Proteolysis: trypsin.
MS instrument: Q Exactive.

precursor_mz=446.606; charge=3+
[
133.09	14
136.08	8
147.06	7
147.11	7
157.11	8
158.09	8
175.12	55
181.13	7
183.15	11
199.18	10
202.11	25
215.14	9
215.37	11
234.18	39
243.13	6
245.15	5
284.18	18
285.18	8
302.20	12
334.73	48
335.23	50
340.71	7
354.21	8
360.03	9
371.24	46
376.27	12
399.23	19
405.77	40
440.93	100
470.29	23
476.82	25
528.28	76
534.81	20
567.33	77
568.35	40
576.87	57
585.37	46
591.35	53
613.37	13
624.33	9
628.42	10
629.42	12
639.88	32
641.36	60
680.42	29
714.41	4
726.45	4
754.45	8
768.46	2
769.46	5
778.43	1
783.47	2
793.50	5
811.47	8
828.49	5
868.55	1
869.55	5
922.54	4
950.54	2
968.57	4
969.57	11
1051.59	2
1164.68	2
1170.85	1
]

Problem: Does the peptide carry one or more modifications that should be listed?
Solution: No reportable modification.

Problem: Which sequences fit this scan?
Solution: RLEELLGRPVR (prob. 0.99)

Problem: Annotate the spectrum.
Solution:
175.12  y1
371.24  y3
405.77  y7^2
470.29  y8^2
534.81  y9^2
591.35  y10^2
399.23  b3
528.28  b4
641.36  b5
754.45  b6
811.47  b7
157.11  y1-H2O
158.09  y1-NH3
354.21  y3-NH3
567.33  y5-NH3
680.42  y6-NH3
340.71  y6-NH3^2
793.50  y7-NH3
922.54  y8-NH3
1051.59  y9-NH3
1164.68  y10-NH3
624.33  b5-NH3
950.54  b8-NH3
613.37  a5
726.45  a6
783.47  a7
440.93  precursor-NH3^3
215.14  internal LE-CO
243.13  internal LE

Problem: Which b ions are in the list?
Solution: b3, b4, b5, b6 and b7.

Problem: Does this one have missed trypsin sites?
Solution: After R1; 1 in total.